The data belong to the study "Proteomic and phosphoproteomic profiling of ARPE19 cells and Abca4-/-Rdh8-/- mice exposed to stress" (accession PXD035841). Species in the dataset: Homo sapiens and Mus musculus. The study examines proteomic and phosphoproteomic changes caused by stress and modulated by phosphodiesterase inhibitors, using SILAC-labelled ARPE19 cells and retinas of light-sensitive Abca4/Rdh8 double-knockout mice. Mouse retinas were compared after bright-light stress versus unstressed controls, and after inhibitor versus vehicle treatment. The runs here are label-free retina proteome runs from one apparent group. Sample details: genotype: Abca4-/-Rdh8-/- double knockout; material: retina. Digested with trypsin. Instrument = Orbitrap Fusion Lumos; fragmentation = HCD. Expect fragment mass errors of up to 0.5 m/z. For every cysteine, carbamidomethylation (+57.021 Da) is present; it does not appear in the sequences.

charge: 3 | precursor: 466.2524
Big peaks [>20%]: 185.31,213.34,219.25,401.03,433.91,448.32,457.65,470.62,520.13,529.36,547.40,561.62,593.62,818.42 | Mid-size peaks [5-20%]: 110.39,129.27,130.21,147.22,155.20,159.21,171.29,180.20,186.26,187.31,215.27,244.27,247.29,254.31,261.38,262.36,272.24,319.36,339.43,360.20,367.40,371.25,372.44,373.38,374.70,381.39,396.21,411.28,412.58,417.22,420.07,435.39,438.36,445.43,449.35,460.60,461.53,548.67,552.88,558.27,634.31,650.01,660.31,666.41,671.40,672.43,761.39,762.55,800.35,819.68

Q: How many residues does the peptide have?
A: 12 amino acid residues.

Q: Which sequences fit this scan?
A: QLQLLENQGPEK
Conf.: 95%

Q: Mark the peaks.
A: y1 (147.22), y3^2 (187.31), b7-18^2 (411.28), y8^2 (457.65), y5 (558.27), b10^2 (561.62)

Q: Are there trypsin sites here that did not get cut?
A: No site was missed.

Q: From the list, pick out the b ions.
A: b10.